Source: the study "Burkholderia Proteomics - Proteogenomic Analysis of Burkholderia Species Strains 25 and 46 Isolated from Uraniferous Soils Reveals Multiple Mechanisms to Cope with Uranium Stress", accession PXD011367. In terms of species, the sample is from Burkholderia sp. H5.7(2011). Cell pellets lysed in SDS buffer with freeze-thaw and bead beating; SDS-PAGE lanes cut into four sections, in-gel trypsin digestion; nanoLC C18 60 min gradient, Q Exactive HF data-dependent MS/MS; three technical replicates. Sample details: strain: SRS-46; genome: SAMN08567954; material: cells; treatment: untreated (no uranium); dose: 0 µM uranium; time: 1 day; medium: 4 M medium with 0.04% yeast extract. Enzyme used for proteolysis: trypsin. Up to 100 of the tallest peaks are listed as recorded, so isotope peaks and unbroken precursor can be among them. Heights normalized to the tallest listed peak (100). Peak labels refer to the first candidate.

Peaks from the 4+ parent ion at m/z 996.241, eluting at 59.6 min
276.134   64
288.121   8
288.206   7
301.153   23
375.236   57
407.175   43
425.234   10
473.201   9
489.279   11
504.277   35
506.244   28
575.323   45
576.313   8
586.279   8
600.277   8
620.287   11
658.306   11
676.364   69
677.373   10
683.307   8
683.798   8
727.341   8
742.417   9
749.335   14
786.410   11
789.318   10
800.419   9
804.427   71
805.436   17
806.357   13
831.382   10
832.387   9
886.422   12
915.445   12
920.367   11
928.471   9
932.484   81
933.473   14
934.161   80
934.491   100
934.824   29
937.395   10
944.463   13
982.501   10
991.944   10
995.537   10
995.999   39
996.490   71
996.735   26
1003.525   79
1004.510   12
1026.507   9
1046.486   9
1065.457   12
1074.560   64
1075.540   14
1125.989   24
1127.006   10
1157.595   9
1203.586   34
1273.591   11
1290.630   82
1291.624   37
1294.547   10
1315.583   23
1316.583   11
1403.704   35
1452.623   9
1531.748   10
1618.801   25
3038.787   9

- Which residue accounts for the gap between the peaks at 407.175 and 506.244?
  Gap: 99.069 | Match: valine (V) | Residue mass: 99.068

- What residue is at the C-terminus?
  Arginine (R).

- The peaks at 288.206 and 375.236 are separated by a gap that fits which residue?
  The residue mass of serine (S) is 87.032, which matches the gap of 87.030.

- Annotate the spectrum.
  288.206 → y2 +LR
375.236 → y3 +S
504.277 → y4 +E
575.323 → y5 +A
676.364 → y6 +T
804.427 → y7 +Q
932.484 → y8 +Q
1003.525 → y9 +A
1074.560 → y10 +A
1203.586 → y11 +E
1290.630 → y12 +S
1403.704 → y13 +L
1531.748 → y14 +Q
1618.801 → y15 +S
276.134 → b2 +FQ
407.175 → b3 +M
506.244 → b4 +V
620.287 → b5 +N
749.335 → b6 +E
806.357 → b7 +G
937.395 → b8 +M
1065.457 → b9 +Q
1294.547 → b11 +TQ
1452.623 → b13 +AS
786.410 → y7-H2O
915.445 → y8-NH3
1273.591 → y12-NH3
789.318 → b7-NH3
920.367 → b8-NH3
288.121 → internal SEA
301.153 → internal TQA
677.373 → y6 M+1
805.436 → y7 M+1
1291.624 → y12 M+1

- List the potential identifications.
  FQMVNEGMQTQASGAEQITQALSQLSEAAQQTAESLR
Estimated probability: 0.90

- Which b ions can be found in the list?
  b2, b3, b4, b5, b6, b7, b8, b9, b11 and b13.

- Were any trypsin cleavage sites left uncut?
  No.